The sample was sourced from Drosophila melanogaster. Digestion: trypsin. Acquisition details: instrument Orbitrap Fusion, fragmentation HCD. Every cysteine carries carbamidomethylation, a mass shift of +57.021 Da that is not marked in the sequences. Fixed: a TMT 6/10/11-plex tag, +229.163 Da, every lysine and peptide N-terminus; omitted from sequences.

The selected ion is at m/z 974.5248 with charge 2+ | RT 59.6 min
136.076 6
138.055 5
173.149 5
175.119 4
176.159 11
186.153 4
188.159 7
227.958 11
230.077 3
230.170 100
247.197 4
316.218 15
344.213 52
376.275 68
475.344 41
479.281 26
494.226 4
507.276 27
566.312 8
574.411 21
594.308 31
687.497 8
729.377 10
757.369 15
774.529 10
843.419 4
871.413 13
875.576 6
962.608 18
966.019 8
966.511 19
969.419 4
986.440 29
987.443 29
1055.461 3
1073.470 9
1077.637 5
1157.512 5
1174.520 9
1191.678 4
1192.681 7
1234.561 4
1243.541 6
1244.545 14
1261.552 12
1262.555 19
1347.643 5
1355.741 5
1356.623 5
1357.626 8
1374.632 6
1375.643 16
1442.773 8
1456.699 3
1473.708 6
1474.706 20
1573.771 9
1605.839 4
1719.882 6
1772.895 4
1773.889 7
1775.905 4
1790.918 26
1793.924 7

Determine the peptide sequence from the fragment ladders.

The precursor has m/z 974.5248 and charge 2+, which gives a neutral mass of 1947.035 Da.

y series, C-terminal residue first, counted from water plus a proton (19.018):
y1 376.275: +357.257 = K(+229.16)
y2 475.344: +99.069 = V
y3 574.411: +99.067 = V
y4 687.497: +113.086 = L/I
y5 774.529: +87.032 = S
y6 875.576: +101.047 = T
y7 962.608: +87.032 = S
y8 1077.637: +115.029 = D
y9 1191.678: +114.041 = N
Taking the last y ion from MH+ leaves 756.36 = an unassigned stretch

Stepping through the b ions from the N-terminus, beginning from a proton (1.007):
b1 344.213: +343.206 = N with the terminal +229.16
b2 507.276: +163.063 = Y
b3 594.308: +87.032 = S
b4 757.369: +163.061 = Y
b5 871.413: +114.044 = N
b6 986.440: +115.027 = D
b7 1073.470: +87.030 = S
b8 1174.520: +101.050 = T
b9 1261.552: +87.032 = S
b10 1374.632: +113.080 = L/I
b11 1473.708: +99.076 = V
End of the b ladder to MH+ - H2O: 456.32 = possibly K(+229.16) + V (order not shown)

Record: peptide NYSYNDSTSLVVK, matched; mass 1947.036 Da, calculated. Telling L from I takes more than these masses.

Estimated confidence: 0.99
Ions assigned: 136.08 -> imm(Y), 230.08 -> internal ND, 230.17 -> tag ion, 316.22 -> a1, 344.21 -> b1, 376.28 -> y1, 475.34 -> y2, 479.28 -> a2, 507.28 -> b2, 566.31 -> a3, 574.41 -> y3, 594.31 -> b3, 687.50 -> y4, 729.38 -> a4, 757.37 -> b4, 774.53 -> y5, 843.42 -> a5, 871.41 -> b5, 875.58 -> y6, 962.61 -> y7, 966.02 -> p-NH3++, 969.42 -> b6-NH3, 986.44 -> b6, 987.44 -> b6 isotope, 1055.46 -> b7-H2O, 1073.47 -> b7, 1077.64 -> y8, 1174.52 -> b8, 1191.68 -> y9, 1243.54 -> b9-H2O, 1261.55 -> b9, 1262.56 -> b9 isotope, 1356.62 -> b10-H2O, 1374.63 -> b10, 1473.71 -> b11